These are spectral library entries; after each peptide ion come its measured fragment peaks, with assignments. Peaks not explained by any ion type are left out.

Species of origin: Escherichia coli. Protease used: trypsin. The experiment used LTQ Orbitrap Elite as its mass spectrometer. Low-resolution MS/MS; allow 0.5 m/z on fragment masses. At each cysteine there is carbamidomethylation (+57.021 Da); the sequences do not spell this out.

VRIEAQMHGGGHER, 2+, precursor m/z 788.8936
239.16 18 b2-NH3
256.00 16 b2
341.15 18 a3
498.17 100 y4 or b4
537.23 12 y5-H2O
555.16 16 y5
612.30 28 y6
697.36 18 b6
749.19 24 y7
779.75 35 precursor-H2O++
828.47 33 b7
1008.36 48 y9
1022.31 13 b9
1079.53 44 y10 or b10
1273.51 31 b12
1321.56 28 y12
1402.52 37 b13
Estimated confidence: 99%

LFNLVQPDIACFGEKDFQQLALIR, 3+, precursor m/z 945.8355
375.12 10 b3
559.30 7 a5
587.36 13 b5
687.39 5 a6
696.31 3 y6-NH3
698.33 6 b6-NH3
859.26 10 y22+++
898.47 6 y15++
927.46 2 b8
955.12 3 y16++
1061.53 100 y18++
1117.03 16 b19-H2O++
1125.51 74 y19++
1174.47 40 y20++
1231.23 4 y21++
1274.54 3 b22++
1288.02 11 y22++
Estimated confidence: 98%

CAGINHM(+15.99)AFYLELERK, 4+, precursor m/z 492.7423
204.04 8 a2
232.11 6 b2
303.25 3 y2
400.67 16 b7++
402.14 5 b4
436.60 9 b8++
509.71 3 b9++
545.45 11 y4
579.90 100 y14+++
584.73 15 y9++
603.68 23 y15+++
658.52 6 y10++
674.40 3 y5
726.83 3 y11++
Estimated confidence: 99%